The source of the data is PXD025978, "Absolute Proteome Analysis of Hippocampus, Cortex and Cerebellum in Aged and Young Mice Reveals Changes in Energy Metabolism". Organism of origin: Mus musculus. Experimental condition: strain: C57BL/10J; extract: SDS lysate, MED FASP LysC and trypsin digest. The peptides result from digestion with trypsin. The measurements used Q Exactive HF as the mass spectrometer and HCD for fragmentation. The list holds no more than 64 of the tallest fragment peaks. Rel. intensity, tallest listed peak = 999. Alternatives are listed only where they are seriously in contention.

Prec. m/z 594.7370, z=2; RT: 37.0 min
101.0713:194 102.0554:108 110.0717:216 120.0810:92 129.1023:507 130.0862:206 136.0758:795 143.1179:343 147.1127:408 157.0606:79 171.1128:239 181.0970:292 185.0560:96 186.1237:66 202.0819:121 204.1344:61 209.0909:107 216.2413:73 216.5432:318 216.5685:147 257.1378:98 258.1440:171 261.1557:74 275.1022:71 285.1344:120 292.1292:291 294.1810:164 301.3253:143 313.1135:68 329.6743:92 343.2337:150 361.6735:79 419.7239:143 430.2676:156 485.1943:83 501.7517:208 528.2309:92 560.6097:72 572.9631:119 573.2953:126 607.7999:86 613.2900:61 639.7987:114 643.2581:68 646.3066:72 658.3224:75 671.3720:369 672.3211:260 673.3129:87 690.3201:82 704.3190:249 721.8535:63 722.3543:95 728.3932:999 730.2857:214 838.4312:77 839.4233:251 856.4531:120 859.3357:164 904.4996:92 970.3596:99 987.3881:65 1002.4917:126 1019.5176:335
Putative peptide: SNQESDCMFK, probability 0.99
Precursor mass error: +0.6 ppm
Cleavages seen: 7 of 9
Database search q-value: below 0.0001
Residues whose order the peaks leave open: S1-N2, C7-M8
Interpreted peaks: 129.1023 = y1-H2O, 147.1127 = y1, 730.2857 = y6, 130.0862 = y1-NH3, 101.0713 = immonium Q, 294.1810 = y2, 859.3357 = y7, 202.0819 = b2, 102.0554 = immonium E, 970.3596 = y8-NH3, 185.0560 = b2-NH3, 528.2309 = y4, 120.0810 = immonium F, 485.1943 = y8-H2O²⁺, 313.1135 = b3-NH3, 643.2581 = y5, 987.3881 = y8
Looks chimeric with: AVYQGPGSSPVK (2+), giving 171.1128 = b2, 343.2337 = y3, 430.2676 = y4, 671.3720 = y7, 728.3932 = y8, 856.4531 = y9, 1019.5176 = y10